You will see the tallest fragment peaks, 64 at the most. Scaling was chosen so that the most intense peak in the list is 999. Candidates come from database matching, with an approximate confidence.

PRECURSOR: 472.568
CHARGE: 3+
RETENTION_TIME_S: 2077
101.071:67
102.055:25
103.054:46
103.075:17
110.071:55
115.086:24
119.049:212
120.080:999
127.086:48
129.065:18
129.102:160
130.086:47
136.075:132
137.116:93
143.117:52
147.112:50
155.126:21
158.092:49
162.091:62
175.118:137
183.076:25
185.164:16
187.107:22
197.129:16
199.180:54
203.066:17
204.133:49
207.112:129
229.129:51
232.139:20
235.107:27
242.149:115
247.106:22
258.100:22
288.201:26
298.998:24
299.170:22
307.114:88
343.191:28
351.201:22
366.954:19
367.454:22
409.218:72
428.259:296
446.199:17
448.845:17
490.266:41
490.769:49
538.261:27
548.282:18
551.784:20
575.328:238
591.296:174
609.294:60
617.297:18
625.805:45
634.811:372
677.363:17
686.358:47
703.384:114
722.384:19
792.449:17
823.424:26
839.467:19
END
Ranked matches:
1) FSSDRTIAQ(deam)YAR, 99%
Modifications: deamidation on Q9
Intensity explained: 50%
Backbone bonds with an ion: 9 of 11
Protein match: Glycogen phosphorylase, muscle form (PYGM, P11217)
Taxon: Homo sapiens
Order taken from the database: S3-D4, Y10-A11
Annotation: y1 175.118 | y3 409.218 | y4 538.261 | y5 609.294 | y6 722.384 | y7 823.424 | y8++ 490.266 | y10++ 591.296 | y11++ 634.811 | b2 235.107 | y1-NH3 158.092 | y2-NH3 229.129 | y11-H2O++ 625.805 | a2 207.112 | internal SD 203.066 | internal SSDR 446.199 | imm. F 120.080 | imm. Y 136.075 | y8++ isotope 490.769

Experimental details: Species of origin: Homo sapiens. Recorded for this sample: strain: MDA-MB-231; material: conditioned medium (secretome); method: SILAC, Q Exactive. Proteolytic enzyme: trypsin. Frag. method: HCD.